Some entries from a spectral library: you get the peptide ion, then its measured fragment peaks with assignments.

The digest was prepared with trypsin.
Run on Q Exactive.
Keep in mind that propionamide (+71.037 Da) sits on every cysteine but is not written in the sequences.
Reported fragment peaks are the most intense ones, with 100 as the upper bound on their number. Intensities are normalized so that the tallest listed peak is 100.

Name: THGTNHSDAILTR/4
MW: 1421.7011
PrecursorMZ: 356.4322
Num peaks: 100
101.071 4
102.056 10
110.072 99 Imm-H
112.087 7 Imm-R-NH3
115.087 7
116.071 8
120.081 7
129.103 32
130.087 13
136.076 13
138.067 6
143.118 6
144.077 5
147.113 16
157.134 8
158.093 15 y_1-NH3
159.091 7
161.096 5
166.061 19
167.093 12 int HG-CO
175.119 64 y_1
177.091 7
183.113 4
185.165 5
187.144 10 int LT-CO
195.088 23 int HG
195.130 5 y_3^2
199.108 5
209.140 11
211.121 7 a_2
215.140 7 int LT
218.509 6
220.108 6
221.105 4 b_2-H2O
222.087 11
226.119 4
232.141 7
237.135 25
239.114 49 b_2
249.185 31
252.109 6 int NH
253.093 4
259.140 14 y_2-NH3
276.168 67 y_2
283.170 4
285.010 9
286.010 20
287.008 10
289.163 11
294.155 5
304.021 4
310.189 5
310.650 8
324.645 13 b_6^2
336.203 5
348.659 7
350.218 9
359.030 5
366.140 7
368.161 7 b_7^2
369.201 4
371.242 15 y_3-H2O
372.233 4
373.172 4
374.082 6
375.080 4
375.152 26
386.145 4
389.251 97 y_3
391.203 6
399.151 10
399.690 17
405.199 9
408.156 5
410.176 5 int HGTN
410.670 12
416.671 20 b_8-H2O^2
418.204 5
425.676 100 b_8^2
427.710 17
433.692 4
447.191 9
452.188 8 b_9-H2O^2
460.215 4
461.195 37 b_9^2
477.245 5
477.734 11
489.240 9
498.244 8
510.228 4
511.224 5 b_5
561.264 5
594.226 6
600.276 4
612.237 24
618.286 14
661.305 16
683.277 11
717.353 22
798.370 4
Assignment confidence: very strong

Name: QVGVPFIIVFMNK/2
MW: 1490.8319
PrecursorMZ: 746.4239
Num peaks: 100
101.071 12 a_1
104.053 3 Imm-M
120.081 14 Imm-F
129.067 5
129.102 78 y_1-H2O
130.087 5 y_1-NH3
136.076 4
138.092 9
147.113 10 y_1
155.118 13
157.097 3 int VG
175.119 2
182.129 38
183.113 62
185.165 2 int IV-CO
199.181 2 int II-CO
200.139 100 a_2
209.092 2
210.124 24 b_2-H2O
211.108 30 b_2-NH3
213.160 5 int IV
217.134 35 int PF-CO
219.150 2 int VF-CO
226.119 11
227.176 4 int II
228.134 63 b_2
240.134 8
243.146 4 y_2-H2O
244.129 11 y_2-NH3
245.129 62 int PF
246.091 3 int MN
247.144 6 int VF
251.122 4 int FM-CO
261.156 33 y_2
267.145 53 b_3-H2O
268.126 17
279.117 4 int FM
285.156 84 b_3
321.192 3
326.244 5 int IIV
330.218 8
338.219 49
339.202 50
344.197 2 int VPF
356.230 18 a_4
357.160 2
358.213 79 int PFI
360.228 10 int IVF
366.214 51 b_4-H2O
367.209 11
374.243 4 int FII
375.169 5 y_3-NH3
384.224 17 b_4
392.197 22 y_3
393.158 3 int FMN
394.145 3
401.222 2 int GVPF
418.756 3
429.289 2
443.302 15
457.282 8 int VPFI
463.271 2 b_5-H2O
471.297 52 int PFII
473.312 5 int FIIV
491.267 4 int IVFM
505.286 3
514.302 6
522.239 3 y_4-NH3
539.266 51 y_4
542.372 7
554.816 5 y_9^2
570.366 36 int PFIIV
599.392 2
604.352 9 y_10^2
610.335 4 b_6-H2O
618.367 4
621.304 3 y_5-NH3
627.388 7
638.334 35 y_5
672.413 2
689.439 6
717.435 25 int PFIIVF
723.421 8 b_7-H2O
726.459 3
735.392 3
737.419 6 parent-H2O^2
749.413 3
751.418 23 y_6
772.478 2
836.505 7 b_8-H2O
848.476 6
864.503 14 y_7
873.529 2
935.572 5 b_9-H2O
963.513 2
1011.571 6 y_8
1082.644 3 b_10-H2O
1091.602 4 y_9-NH3
1108.624 61 y_9
1264.715 11 y_11
Assignment confidence: very strong